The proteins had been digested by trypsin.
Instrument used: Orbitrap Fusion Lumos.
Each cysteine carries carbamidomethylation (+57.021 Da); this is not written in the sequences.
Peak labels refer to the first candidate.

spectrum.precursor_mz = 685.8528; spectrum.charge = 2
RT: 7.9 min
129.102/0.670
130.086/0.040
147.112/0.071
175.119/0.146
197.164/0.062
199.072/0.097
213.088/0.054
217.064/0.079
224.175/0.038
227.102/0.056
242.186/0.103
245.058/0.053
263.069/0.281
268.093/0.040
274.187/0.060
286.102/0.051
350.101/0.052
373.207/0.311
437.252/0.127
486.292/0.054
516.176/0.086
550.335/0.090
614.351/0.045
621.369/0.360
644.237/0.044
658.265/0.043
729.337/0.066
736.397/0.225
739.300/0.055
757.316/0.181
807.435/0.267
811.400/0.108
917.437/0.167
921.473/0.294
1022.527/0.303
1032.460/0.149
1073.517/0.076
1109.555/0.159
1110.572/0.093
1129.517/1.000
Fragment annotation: 129.102 [y1-H2O], 130.086 [y1-NH3], 147.112 [y1], 224.175 [b2-H2O], 242.186 [b2], 373.207 [y3], 486.292 [y4], 516.176 [int PDGMD], 614.351 [y5], 644.237 [int PDGMDQ], 917.437 [y8], 1032.460 [y9], 1129.517 [y10]
Best hit: KLPDGMDQLPEK (0.99)
Chemical formula: C59H99N15O20S; Monoisotopic mass: 1369.6912 Da; Error: -0.1 ppm; Share of listed intensity explained: 44%; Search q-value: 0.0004; Order taken from the database: K1-L2, G5-D7, P10-E11